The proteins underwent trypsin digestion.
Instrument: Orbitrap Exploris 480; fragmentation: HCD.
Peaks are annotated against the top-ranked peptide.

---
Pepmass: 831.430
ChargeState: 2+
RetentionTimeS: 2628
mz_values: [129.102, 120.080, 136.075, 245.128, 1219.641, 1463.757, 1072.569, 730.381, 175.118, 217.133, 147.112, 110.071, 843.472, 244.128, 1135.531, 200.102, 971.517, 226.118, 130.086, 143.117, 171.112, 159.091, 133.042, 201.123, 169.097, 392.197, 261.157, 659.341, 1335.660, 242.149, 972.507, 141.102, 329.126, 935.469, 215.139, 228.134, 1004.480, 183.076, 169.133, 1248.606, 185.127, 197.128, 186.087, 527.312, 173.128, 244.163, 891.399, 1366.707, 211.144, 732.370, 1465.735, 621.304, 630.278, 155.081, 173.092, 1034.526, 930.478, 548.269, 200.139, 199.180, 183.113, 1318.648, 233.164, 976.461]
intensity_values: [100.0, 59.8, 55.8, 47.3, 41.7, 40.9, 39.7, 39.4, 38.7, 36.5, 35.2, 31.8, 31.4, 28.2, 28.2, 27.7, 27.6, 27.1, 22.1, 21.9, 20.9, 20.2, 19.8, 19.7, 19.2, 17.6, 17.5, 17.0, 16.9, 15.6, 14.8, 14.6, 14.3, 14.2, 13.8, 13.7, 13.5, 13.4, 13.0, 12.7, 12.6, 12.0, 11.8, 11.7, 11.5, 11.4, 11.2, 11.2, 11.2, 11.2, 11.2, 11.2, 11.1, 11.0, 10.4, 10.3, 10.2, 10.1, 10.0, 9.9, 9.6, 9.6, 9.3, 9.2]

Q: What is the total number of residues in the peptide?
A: The peptide has 15 residues.

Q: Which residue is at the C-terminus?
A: K = lysine.

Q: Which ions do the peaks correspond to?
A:
- 147.11: y1+
- 261.16: y2+
- 548.27: y5+
- 891.40: y8+
- 1004.48: y9+
- 1135.53: y10+
- 1248.61: y11+
- 171.11: b2+
- 527.31: b5+
- 129.10: y1-H2O+
- 130.09: y1-NH3+
- 244.13: y2-NH3+
- 143.12: a2+

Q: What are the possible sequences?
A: GIDKIMIDLDGTENK
Confidence: very high, 99%